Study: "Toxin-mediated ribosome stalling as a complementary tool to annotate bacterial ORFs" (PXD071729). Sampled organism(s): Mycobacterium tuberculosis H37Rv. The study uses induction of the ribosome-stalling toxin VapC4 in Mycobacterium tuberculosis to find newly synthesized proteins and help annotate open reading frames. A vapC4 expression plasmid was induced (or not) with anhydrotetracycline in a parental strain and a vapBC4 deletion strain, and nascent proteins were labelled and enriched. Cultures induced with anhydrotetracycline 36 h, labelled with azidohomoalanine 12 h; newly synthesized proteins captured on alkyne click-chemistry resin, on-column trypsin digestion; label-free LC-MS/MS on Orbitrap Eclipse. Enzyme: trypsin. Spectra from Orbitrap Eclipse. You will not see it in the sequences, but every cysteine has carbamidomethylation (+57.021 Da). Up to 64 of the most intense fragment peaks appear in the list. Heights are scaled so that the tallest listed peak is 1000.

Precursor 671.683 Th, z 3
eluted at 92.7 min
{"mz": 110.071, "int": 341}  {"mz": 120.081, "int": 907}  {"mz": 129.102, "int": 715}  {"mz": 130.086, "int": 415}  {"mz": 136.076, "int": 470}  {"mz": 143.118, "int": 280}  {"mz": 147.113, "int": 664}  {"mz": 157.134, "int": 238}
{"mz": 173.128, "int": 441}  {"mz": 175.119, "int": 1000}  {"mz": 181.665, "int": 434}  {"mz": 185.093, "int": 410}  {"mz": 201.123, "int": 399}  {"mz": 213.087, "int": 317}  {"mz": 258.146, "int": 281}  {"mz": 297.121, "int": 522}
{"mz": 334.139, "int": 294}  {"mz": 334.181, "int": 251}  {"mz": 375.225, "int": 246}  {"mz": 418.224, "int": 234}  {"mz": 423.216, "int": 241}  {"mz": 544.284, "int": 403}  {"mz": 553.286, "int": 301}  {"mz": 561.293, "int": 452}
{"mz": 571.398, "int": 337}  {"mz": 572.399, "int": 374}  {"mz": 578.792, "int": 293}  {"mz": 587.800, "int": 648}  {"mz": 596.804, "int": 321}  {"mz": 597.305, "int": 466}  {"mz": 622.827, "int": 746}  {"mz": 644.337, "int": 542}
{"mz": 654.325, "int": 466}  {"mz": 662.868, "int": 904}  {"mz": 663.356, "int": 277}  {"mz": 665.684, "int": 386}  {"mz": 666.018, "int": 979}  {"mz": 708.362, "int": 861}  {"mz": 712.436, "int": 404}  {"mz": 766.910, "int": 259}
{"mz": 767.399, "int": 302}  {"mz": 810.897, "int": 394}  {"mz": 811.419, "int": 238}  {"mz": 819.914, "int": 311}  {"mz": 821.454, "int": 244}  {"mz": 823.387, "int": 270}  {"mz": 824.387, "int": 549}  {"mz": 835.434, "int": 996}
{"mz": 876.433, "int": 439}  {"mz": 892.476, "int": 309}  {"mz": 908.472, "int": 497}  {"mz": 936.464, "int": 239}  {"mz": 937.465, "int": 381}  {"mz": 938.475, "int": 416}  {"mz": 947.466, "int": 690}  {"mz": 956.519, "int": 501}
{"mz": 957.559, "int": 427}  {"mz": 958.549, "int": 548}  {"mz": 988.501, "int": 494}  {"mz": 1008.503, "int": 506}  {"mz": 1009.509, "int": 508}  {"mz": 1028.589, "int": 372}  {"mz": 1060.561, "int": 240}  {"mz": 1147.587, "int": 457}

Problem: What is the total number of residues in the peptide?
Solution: Residues: 17.

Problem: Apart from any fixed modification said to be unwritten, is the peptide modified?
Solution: No, none.

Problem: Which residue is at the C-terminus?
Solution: Lysine, K.

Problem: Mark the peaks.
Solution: 110.071: Imm-H, 120.081: Imm-F, 129.102: y1-H2O, 130.086: y1-NH3, 147.113: y1, 213.087: b2-H2O, 258.146: y2-H2O, 334.139: int(FAD), 375.225: y3, 423.216: b7-H2O²⁺, 544.284: b9-H2O²⁺, 553.286: b9²⁺, 561.293: y5, 587.800: b10-H2O²⁺, 596.804: b10²⁺, 597.305: b10²⁺ isotope, 644.337: b11-H2O²⁺, 665.684: precursor-H2O³⁺, 666.018: precursor-NH3³⁺, 708.362: y6, 766.910: y13²⁺, 810.897: b14-H2O²⁺, 819.914: b14²⁺, 821.454: y7, 835.434: y14²⁺, 908.472: y8

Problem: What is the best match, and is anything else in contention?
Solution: ETLHRPELESIFADVEK
Estimated confidence: firm

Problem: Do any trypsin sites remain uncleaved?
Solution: Zero.